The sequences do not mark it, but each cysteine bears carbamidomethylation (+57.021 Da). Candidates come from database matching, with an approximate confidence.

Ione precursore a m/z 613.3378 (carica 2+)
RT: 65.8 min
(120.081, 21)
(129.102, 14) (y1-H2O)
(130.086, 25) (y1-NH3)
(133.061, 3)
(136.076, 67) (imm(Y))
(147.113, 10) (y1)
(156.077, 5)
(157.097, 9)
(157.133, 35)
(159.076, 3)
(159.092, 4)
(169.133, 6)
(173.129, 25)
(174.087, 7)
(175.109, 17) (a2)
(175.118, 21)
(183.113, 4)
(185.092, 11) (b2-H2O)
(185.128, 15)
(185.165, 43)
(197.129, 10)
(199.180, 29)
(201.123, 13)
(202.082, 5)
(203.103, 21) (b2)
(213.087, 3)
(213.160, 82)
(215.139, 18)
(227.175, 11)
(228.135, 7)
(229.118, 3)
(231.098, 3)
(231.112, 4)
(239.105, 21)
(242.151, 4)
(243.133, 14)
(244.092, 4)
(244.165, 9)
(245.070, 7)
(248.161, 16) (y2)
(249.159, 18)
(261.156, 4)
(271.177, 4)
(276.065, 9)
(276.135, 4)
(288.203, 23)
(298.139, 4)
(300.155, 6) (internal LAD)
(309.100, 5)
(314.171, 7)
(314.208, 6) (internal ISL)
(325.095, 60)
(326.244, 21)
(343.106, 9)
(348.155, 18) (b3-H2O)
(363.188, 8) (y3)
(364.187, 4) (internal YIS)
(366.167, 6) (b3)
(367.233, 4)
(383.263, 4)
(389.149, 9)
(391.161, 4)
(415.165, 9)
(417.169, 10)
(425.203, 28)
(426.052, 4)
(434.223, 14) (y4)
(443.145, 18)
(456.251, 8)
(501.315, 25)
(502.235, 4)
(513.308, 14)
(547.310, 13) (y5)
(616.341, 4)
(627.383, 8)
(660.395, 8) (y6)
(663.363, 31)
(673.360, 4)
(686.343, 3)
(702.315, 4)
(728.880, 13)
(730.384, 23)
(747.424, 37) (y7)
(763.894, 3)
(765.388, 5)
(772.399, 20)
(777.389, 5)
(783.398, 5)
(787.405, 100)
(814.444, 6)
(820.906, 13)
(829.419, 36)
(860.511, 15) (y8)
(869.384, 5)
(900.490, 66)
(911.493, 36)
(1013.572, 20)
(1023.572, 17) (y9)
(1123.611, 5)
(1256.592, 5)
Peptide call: TTYISLLADTK (prob. 0.99)
Mass error: +0.7 ppm; Backbone bonds with an ion: 9 of 10; From protein: DNA-dependent protein kinase catalytic subunit (PRKDC, P78527); Protein's organism: Homo sapiens

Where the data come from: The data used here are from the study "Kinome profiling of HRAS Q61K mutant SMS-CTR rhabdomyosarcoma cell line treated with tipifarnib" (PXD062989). The sample material stems from Homo sapiens. Sample conditions: strain: SMS-CTR; material: rhabdomyosarcoma cell line; genotype: HRAS Q61K mutant; extract: multiplexed kinase inhibitor bead enrichment. Protease for the digest: trypsin. Acquired on Q Exactive HF with HCD.